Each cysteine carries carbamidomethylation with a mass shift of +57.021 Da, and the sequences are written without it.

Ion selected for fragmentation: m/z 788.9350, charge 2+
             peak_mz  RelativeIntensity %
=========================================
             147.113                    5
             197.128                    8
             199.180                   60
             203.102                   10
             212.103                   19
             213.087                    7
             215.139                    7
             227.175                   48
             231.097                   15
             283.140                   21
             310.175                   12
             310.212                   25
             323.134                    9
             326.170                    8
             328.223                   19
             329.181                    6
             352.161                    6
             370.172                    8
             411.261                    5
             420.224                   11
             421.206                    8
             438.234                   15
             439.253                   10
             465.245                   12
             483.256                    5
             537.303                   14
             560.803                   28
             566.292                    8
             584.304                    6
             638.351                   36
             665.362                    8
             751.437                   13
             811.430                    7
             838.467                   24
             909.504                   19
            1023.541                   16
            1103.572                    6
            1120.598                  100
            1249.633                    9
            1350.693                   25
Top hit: ILTEPNASITVQYK
P(correct): 99%
Formula: C71H117N17O23 | Monoisotopic mass: 1575.8508 Da | Precursor mass error: +2.9 ppm | Explained intensity: 91% | Order not shown by the fragments: none
Assignments:
- y1, 147.113
- internal LT-H2O, 197.128
- a2, 199.180
- internal TE-CO, 203.102
- internal PN, 212.103
- internal TE-H2O, 213.087
- internal LT, 215.139
- b2, 227.175
- internal TE, 231.097
- internal PNA, 283.140
- y2, 310.175
- b3-H2O, 310.212
- b3, 328.223
- internal TVQ, 329.181
- internal PNAS, 370.172
- y3-H2O, 420.224
- y3-NH3, 421.206
- y3, 438.234
- b4-H2O, 439.253
- internal PNASI, 483.256
- y4, 537.303
- y10^2+, 560.803
- internal PNASIT, 584.304
- y5, 638.351
- y6, 751.437
- y7, 838.467
- y8, 909.504
- y9, 1023.541
- y10-NH3, 1103.572
- y10, 1120.598
- y11, 1249.633
- y12, 1350.693

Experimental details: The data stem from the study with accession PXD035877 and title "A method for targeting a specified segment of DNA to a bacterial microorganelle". The sample under study is from Escherichia coli. Sample conditions: strain: JW0336 (Keio collection, lacI deletion); material: affinity-purified Pdu microcompartments; treatment: L-arabinose induction; dose: 0.4% L-arabinose; time: 1 h induction; medium: M9 minimal medium with 0.2% glucose; extract: SDS-PAGE gel band tryptic digest; method: nanoLC C18, solariX XR FT-ICR, HCD MS/MS. The digestion used trypsin. The spectra were recorded with HCD fragmentation.